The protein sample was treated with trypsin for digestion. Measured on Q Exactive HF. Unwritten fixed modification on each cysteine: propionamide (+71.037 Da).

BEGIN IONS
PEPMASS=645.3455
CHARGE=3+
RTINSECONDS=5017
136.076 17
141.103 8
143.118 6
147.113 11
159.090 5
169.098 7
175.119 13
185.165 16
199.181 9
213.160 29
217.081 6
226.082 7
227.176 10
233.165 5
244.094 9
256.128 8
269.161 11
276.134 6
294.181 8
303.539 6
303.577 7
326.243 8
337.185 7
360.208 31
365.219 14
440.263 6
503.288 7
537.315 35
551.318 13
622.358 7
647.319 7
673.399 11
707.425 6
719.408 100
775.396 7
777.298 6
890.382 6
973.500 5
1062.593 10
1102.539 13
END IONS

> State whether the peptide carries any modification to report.
No reportable modification.

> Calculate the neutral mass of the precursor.
1933.015 Da, found by subtracting 1.00728 from the m/z and multiplying the difference by 3.

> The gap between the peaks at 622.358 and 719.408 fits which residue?
Spacing 97.050 -> proline (P), residue mass 97.053.

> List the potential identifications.
VLIFQEENEIPASVFAK (confidence 0.99)

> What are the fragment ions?
147.113 y1; 365.219 y3; 551.318 y5; 622.358 y6; 719.408 y7; 360.208 y7^2; 213.160 b2; 326.243 b3; 973.500 b8; 1102.539 b9; 185.165 a2; 141.103 internal-PA-CO; 169.098 internal-PA; 199.181 internal-LI-CO; 226.082 internal-EN-H2O; 227.176 internal-LI; 244.094 internal-EN; 256.128 internal-PAS; 276.134 internal-FQ

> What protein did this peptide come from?
SDPR protein (CAVIN2, Q17QZ6), residues 197 to 213.